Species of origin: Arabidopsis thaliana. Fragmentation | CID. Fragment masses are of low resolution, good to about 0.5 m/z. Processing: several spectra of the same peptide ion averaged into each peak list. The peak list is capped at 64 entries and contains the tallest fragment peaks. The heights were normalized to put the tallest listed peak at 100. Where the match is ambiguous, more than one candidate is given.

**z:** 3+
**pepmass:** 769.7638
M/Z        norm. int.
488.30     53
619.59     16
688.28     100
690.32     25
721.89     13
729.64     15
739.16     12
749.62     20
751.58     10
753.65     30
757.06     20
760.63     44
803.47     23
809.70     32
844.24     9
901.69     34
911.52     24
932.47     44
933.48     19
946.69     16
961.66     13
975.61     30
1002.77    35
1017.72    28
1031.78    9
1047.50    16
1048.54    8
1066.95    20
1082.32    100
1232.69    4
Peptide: [iTRAQ4plex]-ELK[iTRAQ4plex]EISK[iTRAQ4plex]DEISDALER
Probability: 99%
Modifications: an iTRAQ 4-plex tag on the N-terminus, an iTRAQ 4-plex tag on K3 and an iTRAQ 4-plex tag on K7
Molecular formula: C91[13C]9H171N24[15N]3O34
Calculated mass: 2306.2695 Da
Bond coverage: 9 of 15
Order taken from the database: L2-E4, I5-K7, S11-D12, A13-L14
Ions assigned: y4 (488.30), y6 (690.32), y7 (803.47), y8 (932.47), y9 (1047.50), y12++ (760.63), y15++ (1017.72), b8++ (688.28), b10++ (809.70), b14++ (1002.77), b15++ (1066.95), y12-H2O++ (751.58), b11-H2O++ (844.24), a7 (1232.69), b5 or b12-H2O++ (901.69), y8 isotope (933.48), y9 isotope (1048.54)